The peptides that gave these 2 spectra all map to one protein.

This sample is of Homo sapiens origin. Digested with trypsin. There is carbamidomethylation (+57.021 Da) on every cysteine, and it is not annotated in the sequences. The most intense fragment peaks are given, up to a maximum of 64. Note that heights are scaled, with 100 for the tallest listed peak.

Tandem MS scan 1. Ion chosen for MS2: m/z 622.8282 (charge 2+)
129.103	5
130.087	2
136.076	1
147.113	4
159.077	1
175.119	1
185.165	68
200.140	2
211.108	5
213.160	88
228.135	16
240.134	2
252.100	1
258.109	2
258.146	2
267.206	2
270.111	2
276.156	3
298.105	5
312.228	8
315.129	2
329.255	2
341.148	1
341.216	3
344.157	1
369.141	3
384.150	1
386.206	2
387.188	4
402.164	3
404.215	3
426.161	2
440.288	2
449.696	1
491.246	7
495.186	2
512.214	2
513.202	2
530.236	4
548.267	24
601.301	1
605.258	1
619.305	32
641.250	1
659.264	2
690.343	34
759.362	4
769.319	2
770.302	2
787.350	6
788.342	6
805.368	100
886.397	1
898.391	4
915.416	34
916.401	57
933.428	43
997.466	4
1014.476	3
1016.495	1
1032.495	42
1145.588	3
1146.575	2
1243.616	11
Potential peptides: {"VLVQN(+0.98)AAGSQEK": "99%"}
Fragment ions: y1-H2O 129.103, y1-NH3 130.087, y1 147.113, a2 185.165, int VQ-CO 200.140, b2 213.160, int VQ 228.135, int QE 258.109, y2-H2O 258.146, y2 276.156, b3 312.228, int QN(+0.98)A 315.129, int LVQ 341.216, int AGSQ 344.157, y3-H2O 386.206, y3-NH3 387.188, int GSQE 402.164, y3 404.215, b4 440.288, y4 491.246, y5 548.267, y6 619.305, y7 690.343, y8-NH3 788.342, y8 805.368, y9-H2O 915.416, y9-NH3 916.401, y9 933.428, y10 1032.495, y11 1145.588

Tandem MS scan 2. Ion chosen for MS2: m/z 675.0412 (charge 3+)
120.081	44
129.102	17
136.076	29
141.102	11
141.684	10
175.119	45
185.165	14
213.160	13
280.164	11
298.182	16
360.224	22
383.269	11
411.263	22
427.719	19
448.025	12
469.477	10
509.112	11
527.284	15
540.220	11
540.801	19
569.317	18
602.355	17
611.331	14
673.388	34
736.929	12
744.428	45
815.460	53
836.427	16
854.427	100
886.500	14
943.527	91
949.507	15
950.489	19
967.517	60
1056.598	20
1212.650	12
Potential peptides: {"PTVIAENELLGAAAAIEAAAK": "99%"}
Fragment ions: y1-H2O 129.102, int VI-CO 185.165, int VI 213.160, b3-H2O 280.164, b3 298.182, y4 360.224, a4 383.269, b4 411.263, y6 602.355, b6 611.331, y7 673.388, y8 744.428, y9 815.460, b8-H2O 836.427, b8 854.427, y10 886.500, y11 943.527, b9-H2O 949.507, b9-NH3 950.489, b9 967.517, y12 1056.598

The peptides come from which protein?
Talin-1 (TLN1, Q9Y490).